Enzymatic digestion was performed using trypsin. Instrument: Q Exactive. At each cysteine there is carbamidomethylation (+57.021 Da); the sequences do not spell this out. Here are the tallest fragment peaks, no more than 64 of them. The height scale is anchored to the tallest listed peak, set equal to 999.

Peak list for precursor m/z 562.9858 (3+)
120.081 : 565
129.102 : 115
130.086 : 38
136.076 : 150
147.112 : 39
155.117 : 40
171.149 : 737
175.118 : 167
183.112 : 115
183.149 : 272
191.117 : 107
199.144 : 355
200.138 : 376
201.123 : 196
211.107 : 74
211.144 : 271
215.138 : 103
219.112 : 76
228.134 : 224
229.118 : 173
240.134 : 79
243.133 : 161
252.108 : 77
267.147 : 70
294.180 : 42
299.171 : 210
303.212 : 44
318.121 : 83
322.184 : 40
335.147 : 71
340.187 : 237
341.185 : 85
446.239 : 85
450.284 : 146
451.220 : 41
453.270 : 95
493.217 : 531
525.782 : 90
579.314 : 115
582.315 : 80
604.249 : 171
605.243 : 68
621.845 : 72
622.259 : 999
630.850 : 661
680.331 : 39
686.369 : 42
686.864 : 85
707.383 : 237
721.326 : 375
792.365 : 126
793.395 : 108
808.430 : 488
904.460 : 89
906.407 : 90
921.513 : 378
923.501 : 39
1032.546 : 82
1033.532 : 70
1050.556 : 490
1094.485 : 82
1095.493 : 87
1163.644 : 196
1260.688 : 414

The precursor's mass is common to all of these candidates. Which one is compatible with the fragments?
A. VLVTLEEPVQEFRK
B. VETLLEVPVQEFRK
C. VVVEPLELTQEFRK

C = VVVEPLELTQEFRK.

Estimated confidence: confident, 99%
Peak assignments:
mz,ion
120.081,F immonium
129.102,y1-H2O
130.086,y1-NH3
147.112,y1
171.149,a2
183.149,int(PL-CO)
199.144,b2
201.123,int(VE-CO)
211.107,int(VE-H2O)
211.144,int(PL)
215.138,int(LT)
229.118,int(VE)
243.133,int(LE)
303.212,y2
340.187,int(EPL)
450.284,y3
453.270,int(PLEL)
525.782,y8++
579.314,y4
582.315,y9++
621.845,y10-H2O++
630.850,y10++
686.369,y11-H2O++
686.864,y11-NH3++
707.383,y5
808.430,y6
921.513,y7
1032.546,y8-H2O
1033.532,y8-NH3
1050.556,y8
1163.644,y9
1260.688,y10
Probably mixed in: NLAFFSTNAVEGTCR [z=3] - y1 175.118, b2 228.134, b3 299.171, y2 335.147, b4 446.239, y4 493.217, y5 622.259, y6 721.326, y7 792.365, y8 906.407, y10 1094.485